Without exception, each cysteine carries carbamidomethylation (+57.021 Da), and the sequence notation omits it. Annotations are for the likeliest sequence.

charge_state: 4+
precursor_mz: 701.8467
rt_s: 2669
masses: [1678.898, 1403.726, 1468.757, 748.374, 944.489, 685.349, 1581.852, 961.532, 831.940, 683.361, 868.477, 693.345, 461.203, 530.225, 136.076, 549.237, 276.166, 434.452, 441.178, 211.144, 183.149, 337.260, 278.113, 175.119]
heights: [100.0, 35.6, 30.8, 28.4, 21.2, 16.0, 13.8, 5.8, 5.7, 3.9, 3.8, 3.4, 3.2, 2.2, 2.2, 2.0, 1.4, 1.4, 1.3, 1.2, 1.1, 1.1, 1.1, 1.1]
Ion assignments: 175.119 y1; 276.166 y2; 685.349 y11 2+; 1468.757 y12; 1581.852 y13; 1678.898 y14; 530.225 b5-H2O; 183.149 internal PL-CO; 211.144 internal PL; 278.113 internal YN; 136.076 Imm-Y
Possible identities:
1) EVTM(ox)AEYNATPLVYLQSPDRHPTR: good, 90%
PTMs: oxidation on M4 | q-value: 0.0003 | Species: Chlamydomonas reinhardtii | Precursor neutral mass: 2803.358 Da | Order taken from the database: E1-T10, Y14-P22

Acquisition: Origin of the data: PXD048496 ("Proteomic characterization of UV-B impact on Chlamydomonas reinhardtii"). Species sampled: Chlamydomonas reinhardtii. Sample conditions: material: cells, membrane-enriched pellet; treatment: UV-B; time: 16 h; medium: High Salt Medium. Protease: trypsin. Run on Q Exactive HF.